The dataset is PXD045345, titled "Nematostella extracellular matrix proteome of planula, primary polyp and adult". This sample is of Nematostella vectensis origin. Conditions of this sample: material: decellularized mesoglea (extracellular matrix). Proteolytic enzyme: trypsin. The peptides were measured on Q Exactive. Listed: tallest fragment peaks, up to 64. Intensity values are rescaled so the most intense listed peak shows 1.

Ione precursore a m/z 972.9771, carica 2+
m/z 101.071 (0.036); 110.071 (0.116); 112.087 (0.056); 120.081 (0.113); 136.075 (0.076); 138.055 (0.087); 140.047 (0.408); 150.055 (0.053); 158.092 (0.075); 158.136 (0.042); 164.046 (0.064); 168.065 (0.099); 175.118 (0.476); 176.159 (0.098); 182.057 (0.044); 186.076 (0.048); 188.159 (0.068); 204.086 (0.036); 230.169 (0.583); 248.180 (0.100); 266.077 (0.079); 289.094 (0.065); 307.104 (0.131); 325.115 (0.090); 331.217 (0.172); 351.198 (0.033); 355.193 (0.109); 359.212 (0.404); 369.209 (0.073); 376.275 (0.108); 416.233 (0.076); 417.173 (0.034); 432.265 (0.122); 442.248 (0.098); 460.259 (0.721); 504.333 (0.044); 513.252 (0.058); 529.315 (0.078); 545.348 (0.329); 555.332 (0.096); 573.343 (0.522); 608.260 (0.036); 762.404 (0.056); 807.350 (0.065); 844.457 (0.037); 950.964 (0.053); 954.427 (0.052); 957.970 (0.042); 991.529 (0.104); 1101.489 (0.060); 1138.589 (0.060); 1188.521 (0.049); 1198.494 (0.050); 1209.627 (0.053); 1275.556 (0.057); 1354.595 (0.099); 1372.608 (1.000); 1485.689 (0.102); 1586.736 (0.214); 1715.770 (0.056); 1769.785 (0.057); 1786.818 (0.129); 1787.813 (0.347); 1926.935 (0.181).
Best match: (+229.16)-ETIPSSFFAQSSSGDR (99%)
Elemental formula: C81[13C]4H130N21[15N]O30
Cleavages seen: 11 of 15
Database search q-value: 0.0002
Protein's organism: Nematostella vectensis
Observed mass: 1943.940 Da
Peaks accounted for: 1372.61 y13; 460.26 b2; 230.17 intact tag; 573.34 b3; 175.12 y1; 359.21 b1; 545.35 a3; 1586.74 y15; 331.22 a1; 432.27 a2; 120.08 imm. F; 991.53 b7; 1485.69 y14; 1354.60 y13-H2O; 442.25 b2-H2O; 555.33 b3-H2O; 158.09 y1-NH3; 807.35 y8; 1138.59 b8; 1101.49 y10; 1275.56 y12; 112.09 imm. R-NH3; 1209.63 b9; 954.43 y9; 1188.52 y11; 844.46 b6; 101.07 imm. Q; 608.26 y6; 417.17 y4-NH3